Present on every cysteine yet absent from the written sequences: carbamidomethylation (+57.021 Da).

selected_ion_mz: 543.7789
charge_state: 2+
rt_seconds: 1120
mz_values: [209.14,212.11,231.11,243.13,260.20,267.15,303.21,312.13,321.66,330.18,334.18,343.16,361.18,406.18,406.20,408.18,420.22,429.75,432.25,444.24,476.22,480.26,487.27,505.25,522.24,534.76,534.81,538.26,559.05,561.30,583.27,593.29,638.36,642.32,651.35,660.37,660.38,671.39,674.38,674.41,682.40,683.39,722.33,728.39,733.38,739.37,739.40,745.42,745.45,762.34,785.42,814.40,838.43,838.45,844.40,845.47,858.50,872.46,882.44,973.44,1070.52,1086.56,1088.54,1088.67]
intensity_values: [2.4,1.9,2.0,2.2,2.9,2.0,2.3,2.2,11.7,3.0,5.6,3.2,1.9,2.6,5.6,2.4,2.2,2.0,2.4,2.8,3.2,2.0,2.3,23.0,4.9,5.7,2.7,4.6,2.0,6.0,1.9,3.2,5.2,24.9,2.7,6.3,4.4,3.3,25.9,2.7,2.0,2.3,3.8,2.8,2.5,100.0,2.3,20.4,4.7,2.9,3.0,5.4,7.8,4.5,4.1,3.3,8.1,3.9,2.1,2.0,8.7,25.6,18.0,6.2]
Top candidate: FTVPHVCAR
Est. probability: 99%
Lower-ranked matches: none
Molecular formula: C48H75N15O12S
Calculated monoisotopic mass: 1085.5440 Da
Precursor mass error: -0.7 ppm
Explained intensity: 41%
Protein: Protein transport protein Sec16A (Sec16a, E9QAT4)
Position in protein: 1460-1468
Species: Mus musculus
Observed mass: 1085.543 Da
Order taken from the database: F1-T2, C7-R9
Fragment assignments: y5++ (321.66), b3-H2O+ (330.18), internal-VPH (334.18), y3+ (406.18), y4+ (505.25), y5+ (642.32), y6-NH3+ (722.33), y6+ (739.37), y7+ (838.43)

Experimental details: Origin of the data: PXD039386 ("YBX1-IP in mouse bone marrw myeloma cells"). The sample analysed here came from Mus musculus. Sample details: material: bone marrow myeloma cells; treatment: immunoprecipitation with anti-YBX1 antibody; extract: YBX1 immunoprecipitate, in-gel trypsin digest. Protein cleavage by trypsin. The peptide ions were fragmented by CID; the mass spectrometer was Q Exactive HF.